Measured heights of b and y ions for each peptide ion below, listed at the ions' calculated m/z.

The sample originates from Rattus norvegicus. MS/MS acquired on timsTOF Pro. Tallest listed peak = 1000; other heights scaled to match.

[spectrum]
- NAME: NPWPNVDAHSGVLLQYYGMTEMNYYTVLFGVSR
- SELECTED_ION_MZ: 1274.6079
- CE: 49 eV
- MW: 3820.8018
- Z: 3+
398.182 (600) b3
418.241 (600) y4
565.309 (888) y5
678.393 (550) y6
823.373 (675) b7
878.509 (262) y8
934.440 (112) y16++
977.976 (888) b17++
1041.573 (825) y9
1204.636 (262) y10
1252.572 (513) b22++
1274.591 (913) b12
1274.616 (1000) y21++
1318.679 (638) y11

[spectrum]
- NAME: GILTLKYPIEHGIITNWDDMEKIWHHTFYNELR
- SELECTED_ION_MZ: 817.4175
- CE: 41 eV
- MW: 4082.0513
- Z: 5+
284.197 (623) b3
288.203 (639) y2
385.245 (492) b4
417.246 (967) y3
531.289 (894) y4
540.267 (492) y8++
694.352 (328) y5
789.487 (524) b7
822.426 (574) y12++
825.485 (443) b15++
841.420 (262) y6
882.506 (565) b16++
886.947 (1000) y13++
942.468 (434) y7
952.467 (221) y14++
975.546 (434) b17++
1009.981 (475) y15++
1033.059 (697) b18++
1067.494 (344) y16++
1079.527 (320) y8
1128.666 (353) b10
1216.586 (303) y9
1324.621 (74) y20++
1402.665 (344) y10

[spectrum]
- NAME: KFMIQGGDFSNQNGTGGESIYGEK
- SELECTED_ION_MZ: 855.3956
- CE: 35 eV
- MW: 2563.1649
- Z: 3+
520.295 (1000) b4
609.324 (671) y5
648.354 (122) b5
677.316 (585) b12++
696.356 (720) y6
882.420 (561) y8
939.442 (963) y9
1024.492 (780) b9
1040.490 (110) y10

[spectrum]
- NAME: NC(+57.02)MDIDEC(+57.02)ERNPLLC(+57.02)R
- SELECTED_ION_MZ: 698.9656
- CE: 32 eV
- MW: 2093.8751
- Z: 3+
275.081 (613) b2
406.121 (443) b3
448.234 (604) y3
521.148 (264) b4
609.298 (670) y9++
634.232 (538) b5
658.370 (538) y5
673.819 (1000) y10++
731.332 (660) y11++
787.874 (727) y12++
845.388 (821) y13++
878.302 (311) b7
910.908 (651) y14++
1038.333 (349) b8

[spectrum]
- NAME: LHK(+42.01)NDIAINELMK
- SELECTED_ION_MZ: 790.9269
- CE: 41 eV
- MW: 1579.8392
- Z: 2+
251.150 (495) b2
278.153 (921) y2
391.237 (703) y3
421.256 (782) b3
520.280 (693) y4
634.323 (772) y5
650.326 (248) b5
747.407 (555) y6
763.410 (871) b6
818.444 (931) y7
834.447 (396) b7
931.528 (624) y8
947.531 (1000) b8
1046.555 (634) y9
1160.598 (327) y10
1190.616 (485) b10
1330.703 (436) y11

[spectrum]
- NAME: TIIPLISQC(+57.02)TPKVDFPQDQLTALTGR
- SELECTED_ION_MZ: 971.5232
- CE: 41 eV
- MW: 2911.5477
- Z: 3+
328.223 (402) b3
538.360 (299) b5
618.357 (224) y6
651.444 (178) b6
738.476 (264) b7
859.500 (529) y8
944.002 (517) y17++
974.527 (1000) y9
1024.017 (632) y18++
1027.535 (264) b18++
1088.047 (517) y19++
1091.564 (224) b19++
1199.638 (328) y11
1244.647 (362) y22++
1293.173 (368) y23++

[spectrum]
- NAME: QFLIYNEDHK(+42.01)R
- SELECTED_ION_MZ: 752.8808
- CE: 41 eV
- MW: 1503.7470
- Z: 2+
276.134 (959) b2
345.224 (932) y2
389.218 (904) b3
482.283 (794) y3
502.302 (260) b4
597.310 (562) y4
726.353 (877) y5
779.409 (630) b6
840.396 (822) y6
908.451 (1000) b7
1003.459 (973) y7
1116.543 (658) y8
1229.627 (685) y9

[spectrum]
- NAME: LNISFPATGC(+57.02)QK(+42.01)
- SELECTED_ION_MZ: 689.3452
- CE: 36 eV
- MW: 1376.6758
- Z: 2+
228.134 (486) b2
317.182 (641) y2
341.218 (254) b3
428.250 (442) b4
477.213 (376) y3
534.234 (321) y4
575.319 (293) b5
635.282 (304) y5
706.319 (437) y6
743.409 (227) b7
803.372 (1000) y7
844.456 (271) b8
950.440 (293) y8
1037.472 (287) y9
1061.508 (243) b10

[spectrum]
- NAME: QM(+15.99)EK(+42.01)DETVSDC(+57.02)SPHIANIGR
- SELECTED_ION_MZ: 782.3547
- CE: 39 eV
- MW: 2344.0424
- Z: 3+
276.101 (459) b2
345.224 (445) y3
390.727 (979) y7++
405.144 (609) b3
439.254 (459) y8++
459.267 (431) y4
530.305 (568) y5
562.785 (596) y10++
620.299 (562) y11++
643.389 (699) y6
663.815 (904) y12++
690.276 (62) b5
691.266 (315) b11++
713.349 (1000) y13++
763.873 (979) y14++
780.448 (418) y7
819.319 (370) b6
828.394 (589) y15++
877.500 (315) y8
885.907 (603) y16++
908.380 (616) b15++
920.367 (370) b7
964.532 (356) y9
970.960 (938) y17++
1035.481 (740) y18++
1106.467 (308) b9
1108.999 (384) y19++
1221.494 (308) b10
1239.590 (274) y11
1326.622 (294) y12

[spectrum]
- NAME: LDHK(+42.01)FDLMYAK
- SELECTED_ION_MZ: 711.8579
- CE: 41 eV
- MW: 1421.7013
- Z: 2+
218.150 (502) y2
229.118 (502) b2
366.177 (672) b3
381.213 (1000) y3
512.254 (383) y4
536.283 (702) b4
625.338 (707) y5
683.351 (727) b5
740.365 (373) y6
798.378 (727) b6
887.433 (627) y7
911.462 (408) b7
1042.503 (279) b8
1057.539 (388) y8
1194.598 (219) y9
1205.566 (333) b9
1276.603 (244) b10
1309.625 (50) y10

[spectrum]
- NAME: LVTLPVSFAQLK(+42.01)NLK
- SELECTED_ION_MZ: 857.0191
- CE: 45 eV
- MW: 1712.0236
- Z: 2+
213.160 (234) b2
314.207 (1000) b3
374.240 (532) y3
427.292 (604) b4
524.344 (648) b5
544.345 (955) y4
657.429 (585) y5
785.488 (450) y6
856.525 (369) y7
857.513 (585) b8
1003.594 (478) y8
1090.625 (81) y9
1189.694 (171) y10
1286.747 (180) y11
1500.878 (441) y13

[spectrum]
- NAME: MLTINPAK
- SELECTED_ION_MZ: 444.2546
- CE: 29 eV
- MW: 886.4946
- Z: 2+
315.203 (989) y3
346.180 (405) b3
429.246 (400) y4
542.330 (474) y5
643.377 (748) y6
741.396 (179) b7
756.461 (1000) y7

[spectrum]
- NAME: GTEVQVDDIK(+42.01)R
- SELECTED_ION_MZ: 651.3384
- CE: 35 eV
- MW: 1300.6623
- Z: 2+
288.119 (428) b3
345.224 (301) y2
387.187 (689) b4
458.309 (377) y3
515.246 (173) b5
573.336 (51) y4
614.314 (250) b6
688.362 (627) y5
787.431 (1000) y6
915.489 (934) y7
957.452 (291) b9
1014.558 (219) y8
1143.600 (322) y9

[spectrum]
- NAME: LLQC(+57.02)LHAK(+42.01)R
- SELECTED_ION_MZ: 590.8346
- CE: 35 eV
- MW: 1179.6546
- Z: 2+
345.224 (741) y2
355.234 (1000) b3
416.262 (648) y3
553.320 (843) y4
628.349 (333) b5
666.405 (629) y5
765.408 (463) b6
826.435 (537) y6
836.445 (204) b7
954.494 (879) y7
1006.550 (667) b8